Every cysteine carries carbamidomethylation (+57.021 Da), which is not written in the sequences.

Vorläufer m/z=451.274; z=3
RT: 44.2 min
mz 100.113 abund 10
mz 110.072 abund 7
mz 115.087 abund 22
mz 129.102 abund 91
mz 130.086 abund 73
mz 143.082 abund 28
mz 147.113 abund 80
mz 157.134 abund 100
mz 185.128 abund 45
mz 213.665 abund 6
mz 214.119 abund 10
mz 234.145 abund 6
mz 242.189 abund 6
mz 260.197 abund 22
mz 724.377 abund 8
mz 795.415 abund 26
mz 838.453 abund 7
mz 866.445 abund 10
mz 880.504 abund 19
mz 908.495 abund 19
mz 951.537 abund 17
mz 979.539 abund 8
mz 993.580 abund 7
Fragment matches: 157.13 = a(2); 129.10 = y(1)-H2O; 147.11 = y(1); 130.09 = y(1)-NH3; 185.13 = b(2); 143.08 = int. AA; 115.09 = int. AA-CO; 260.20 = y(2); 908.50 = b(9); 880.50 = a(9); 951.54 = a(10); 214.12 = int. AAA; 979.54 = b(10); 242.19 = y(2)-H2O
Suggested sequence: LAAAVDRPNALIK
ID confidence: fairly high, 90%
Formula: C60H106N18O17; Share of listed intensity explained: 86%; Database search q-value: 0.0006; Residues the ladder does not order: L1-A2, A3-N9

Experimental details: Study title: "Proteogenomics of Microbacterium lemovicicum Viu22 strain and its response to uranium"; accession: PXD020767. The sample originates from Microbacterium sp. LEw-1055. Sample details: strain: Viu22. The enzyme used for digestion was trypsin. Mass spectrometer used: Q Exactive HF.